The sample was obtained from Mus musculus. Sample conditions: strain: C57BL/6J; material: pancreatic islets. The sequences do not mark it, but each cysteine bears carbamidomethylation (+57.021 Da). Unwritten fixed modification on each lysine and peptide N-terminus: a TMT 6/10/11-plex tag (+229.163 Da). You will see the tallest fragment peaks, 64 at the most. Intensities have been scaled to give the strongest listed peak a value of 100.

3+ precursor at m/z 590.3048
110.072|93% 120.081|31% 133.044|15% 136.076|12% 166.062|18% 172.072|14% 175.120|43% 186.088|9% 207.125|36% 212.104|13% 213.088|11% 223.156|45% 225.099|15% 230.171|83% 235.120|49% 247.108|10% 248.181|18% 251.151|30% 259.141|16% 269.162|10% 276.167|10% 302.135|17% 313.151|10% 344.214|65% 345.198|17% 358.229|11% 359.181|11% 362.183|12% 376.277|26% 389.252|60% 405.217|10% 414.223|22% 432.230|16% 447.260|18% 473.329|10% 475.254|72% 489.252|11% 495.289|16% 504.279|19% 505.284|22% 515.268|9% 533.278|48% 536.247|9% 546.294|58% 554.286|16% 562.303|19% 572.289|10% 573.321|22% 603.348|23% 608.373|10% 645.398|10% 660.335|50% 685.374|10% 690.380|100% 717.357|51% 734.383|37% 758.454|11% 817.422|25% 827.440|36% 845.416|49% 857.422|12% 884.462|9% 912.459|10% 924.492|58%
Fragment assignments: 175.120: y(1), 276.167: y(2), 389.252: y(3), 504.279: y(4), 603.348: y(5), 690.380: y(6), 827.440: y(7), 414.223: y(7)++, 924.492: y(8), 344.214: b(1), 475.254: b(2), 546.294: b(3), 660.335: b(4), 717.357: b(5), 845.416: b(6), 259.141: y(2)-NH3, 405.217: y(7)-H2O++, 447.260: a(2), 817.422: a(6), 172.072: int NG, 186.088: int AN, 207.125: int PH-CO, 225.099: int HS, 235.120: int PH, 302.135: int SVN(deam), 536.247: int PHSVN(deam), 110.072: immonium H, 230.171: tag ion
Match: NMANGQPHSVN(deam)ITR
Match confidence: confident
Modifications: deamidation on N11 | Chemical formula: C70[13C]4H122N23[15N]O24S | Precursor mass error: +2.1 ppm | Explained intensity: 65% | Source protein: Contactin-associated protein-like 2 (Cntnap2, Q9CPW0) | Protein positions: 1107-1120 | Organism: Mus musculus | Residues whose order the peaks leave open: none